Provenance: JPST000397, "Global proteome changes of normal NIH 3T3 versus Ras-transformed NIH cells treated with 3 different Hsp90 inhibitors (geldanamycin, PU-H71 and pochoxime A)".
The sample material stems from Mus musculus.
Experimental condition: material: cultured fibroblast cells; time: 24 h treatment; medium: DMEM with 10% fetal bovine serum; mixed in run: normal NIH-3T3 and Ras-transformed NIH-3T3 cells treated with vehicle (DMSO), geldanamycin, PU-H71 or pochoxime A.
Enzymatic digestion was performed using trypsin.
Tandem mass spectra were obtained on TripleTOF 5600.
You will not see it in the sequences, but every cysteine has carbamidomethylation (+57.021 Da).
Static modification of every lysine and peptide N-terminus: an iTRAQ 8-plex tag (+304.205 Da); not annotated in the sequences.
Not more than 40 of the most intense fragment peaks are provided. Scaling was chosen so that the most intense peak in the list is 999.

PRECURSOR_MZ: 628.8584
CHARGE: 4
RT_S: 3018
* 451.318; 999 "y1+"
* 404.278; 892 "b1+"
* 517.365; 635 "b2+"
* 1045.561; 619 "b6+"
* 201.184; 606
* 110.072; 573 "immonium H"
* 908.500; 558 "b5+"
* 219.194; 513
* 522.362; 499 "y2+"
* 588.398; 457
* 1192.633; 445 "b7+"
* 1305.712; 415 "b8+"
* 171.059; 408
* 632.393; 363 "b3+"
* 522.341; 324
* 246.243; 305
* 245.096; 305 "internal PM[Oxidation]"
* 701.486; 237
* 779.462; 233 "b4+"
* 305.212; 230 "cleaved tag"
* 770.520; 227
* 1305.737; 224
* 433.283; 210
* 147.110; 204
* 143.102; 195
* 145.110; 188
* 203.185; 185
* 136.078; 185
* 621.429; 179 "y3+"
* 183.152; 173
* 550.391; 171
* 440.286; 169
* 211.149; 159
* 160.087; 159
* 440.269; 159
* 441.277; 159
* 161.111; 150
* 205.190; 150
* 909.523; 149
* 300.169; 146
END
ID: VLDFEHFLPM[Oxidation]LQTVAK
Chance of being right: 99%
Modified residues: oxidation on M10; Formula: C103[13C]14H186N26[15N]2O30S; Monoisotopic mass: 2511.4021 Da; Intensity explained: 53%; Backbone bonds with an ion: 11 of 15; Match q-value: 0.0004; Protein match: Myosin light polypeptide 6 (Myl6, Q60605); Residues: 64-79; Residues the ladder does not order: P9-T13